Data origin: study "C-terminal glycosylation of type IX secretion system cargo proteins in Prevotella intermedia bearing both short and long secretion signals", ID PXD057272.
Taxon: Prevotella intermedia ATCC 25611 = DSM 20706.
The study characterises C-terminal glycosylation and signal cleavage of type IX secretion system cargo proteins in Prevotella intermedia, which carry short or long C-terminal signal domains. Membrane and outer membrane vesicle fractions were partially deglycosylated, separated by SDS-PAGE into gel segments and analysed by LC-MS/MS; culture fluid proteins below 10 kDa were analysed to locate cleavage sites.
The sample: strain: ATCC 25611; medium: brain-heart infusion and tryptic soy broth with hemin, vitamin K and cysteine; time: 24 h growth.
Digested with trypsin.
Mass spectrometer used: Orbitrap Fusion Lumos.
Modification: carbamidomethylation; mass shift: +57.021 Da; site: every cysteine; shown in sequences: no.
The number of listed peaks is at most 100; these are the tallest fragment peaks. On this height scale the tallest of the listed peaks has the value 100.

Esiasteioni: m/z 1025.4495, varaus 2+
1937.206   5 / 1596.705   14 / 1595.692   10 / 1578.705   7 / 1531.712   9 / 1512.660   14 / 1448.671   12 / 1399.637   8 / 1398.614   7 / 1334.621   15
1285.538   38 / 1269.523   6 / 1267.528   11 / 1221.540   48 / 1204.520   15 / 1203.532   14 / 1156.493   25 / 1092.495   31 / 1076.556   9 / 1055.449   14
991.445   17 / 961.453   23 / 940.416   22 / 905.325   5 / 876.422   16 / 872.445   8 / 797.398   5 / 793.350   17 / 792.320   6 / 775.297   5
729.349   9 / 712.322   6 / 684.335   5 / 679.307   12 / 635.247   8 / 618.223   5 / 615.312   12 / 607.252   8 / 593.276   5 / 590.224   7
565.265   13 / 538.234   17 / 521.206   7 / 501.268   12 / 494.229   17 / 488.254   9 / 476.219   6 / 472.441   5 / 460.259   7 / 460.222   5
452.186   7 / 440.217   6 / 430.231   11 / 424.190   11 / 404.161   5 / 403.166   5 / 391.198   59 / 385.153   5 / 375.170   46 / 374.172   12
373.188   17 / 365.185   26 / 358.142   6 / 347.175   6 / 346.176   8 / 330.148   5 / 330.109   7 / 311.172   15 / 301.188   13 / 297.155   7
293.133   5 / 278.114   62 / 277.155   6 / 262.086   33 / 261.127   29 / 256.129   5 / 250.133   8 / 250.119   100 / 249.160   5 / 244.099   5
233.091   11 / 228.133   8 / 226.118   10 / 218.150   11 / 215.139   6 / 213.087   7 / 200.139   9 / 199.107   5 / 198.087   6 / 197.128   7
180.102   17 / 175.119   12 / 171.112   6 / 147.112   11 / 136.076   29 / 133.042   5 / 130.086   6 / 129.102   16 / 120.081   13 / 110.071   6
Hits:
  NYIM[+15.9949]NIETDFNNAEM[+15.9949]AK [99%]
Modified residues: oxidation on M4 and oxidation on M15; Chemical formula: C86H132N22O32S2; Precursor mass error: +1.2 ppm; Intensity explained: 72%; Bond coverage: 15 of 16; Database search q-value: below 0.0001; Observed mass: 2048.884 Da; Order taken from the database: N1-Y2
Marked peaks: immonium F (120.081), y1-H2O (129.102), y1-NH3 (130.086), immonium Y (136.076), y1 (147.112), y2-H2O (200.139), y2 (218.150), internal NI (228.133), internal YI-CO (249.160), a2 (250.119), internal IM[+15.9949] (261.127), internal M[+15.9949]N (262.086), internal YI (277.155), b2 (278.114), y3-CH4SO (301.188), y3-H2O (347.175), y3 (365.185), b3-H2O (373.188), b3-NH3 (374.172), internal IM[+15.9949]N (375.170), b3 (391.198), internal YIM[+15.9949] (424.190), y4-CH4SO (430.231), y4-H2O (476.219), internal IM[+15.9949]NI (488.254), y4 (494.229), y5-CH4SO (501.268), b4-NH3 (521.206), b4 (538.234), y5 (565.265), y6-CH4SO (615.312), b5-NH3 (635.247), y6 (679.307), y7-CH4SO (729.349), y7 (793.350), y8-CH4SO (876.422), y8 (940.416), y9-CH4SO (991.445), y9 (1055.449), y10-CH4SO (1092.495), y10 (1156.493), y11-CH4SO (1221.540), y11-H2O (1267.528), y11 (1285.538), y12-CH4SO (1334.621), y12 (1398.614), y13-CH4SO (1448.671), y13 (1512.660), y14-CH4SO (1595.692), y14-CH4SO 13C (1596.705)